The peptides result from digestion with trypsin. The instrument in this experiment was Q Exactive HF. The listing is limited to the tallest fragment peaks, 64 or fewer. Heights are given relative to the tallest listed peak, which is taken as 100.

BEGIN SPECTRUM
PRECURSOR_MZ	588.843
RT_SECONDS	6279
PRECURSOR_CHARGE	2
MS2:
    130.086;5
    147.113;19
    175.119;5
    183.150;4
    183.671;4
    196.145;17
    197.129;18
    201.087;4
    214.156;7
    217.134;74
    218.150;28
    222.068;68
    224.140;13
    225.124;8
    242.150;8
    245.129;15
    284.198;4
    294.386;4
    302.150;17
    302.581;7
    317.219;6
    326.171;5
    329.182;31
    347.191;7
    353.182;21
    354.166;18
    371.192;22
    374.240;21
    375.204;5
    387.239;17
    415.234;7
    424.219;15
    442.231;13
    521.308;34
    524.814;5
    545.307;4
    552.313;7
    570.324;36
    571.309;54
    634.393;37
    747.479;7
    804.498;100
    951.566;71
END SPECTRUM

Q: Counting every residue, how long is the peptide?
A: Its length is 12 residues.

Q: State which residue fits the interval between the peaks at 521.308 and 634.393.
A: The spacing of 113.085 matches leucine or isoleucine (L/I), whose residue mass is 113.084.

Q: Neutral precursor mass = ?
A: It is 1175.671 Da, since (m/z − 1.00728) × 2 gives that value.

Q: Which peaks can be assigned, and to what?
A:
147.113: y1
317.219: y3
374.240: y4
521.308: y5
634.393: y6
747.479: y7
804.498: y8
951.566: y9
524.814: y10++
130.086: y1-NH3
284.198: int(GII)
302.150: int(PFG)
375.204: int(IFGG)
415.234: int(PFGI)

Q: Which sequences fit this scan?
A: GAPFGIIFGGLK (very high, 99%)

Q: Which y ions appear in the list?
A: y1, y3, y4, y5, y6, y7, y8, y9 and y10.

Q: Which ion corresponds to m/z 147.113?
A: m/z: 147.113 | Ion: y1 | Description: the last residue (K), charge 1+

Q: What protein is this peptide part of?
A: Amidase C869.01 family (KK1_025110, A0A151SDL2), residues 473 to 484.

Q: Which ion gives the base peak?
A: m/z 804.498 is assigned as y8, that is, the last 8 residues (GIIFGGLK), charge 1+.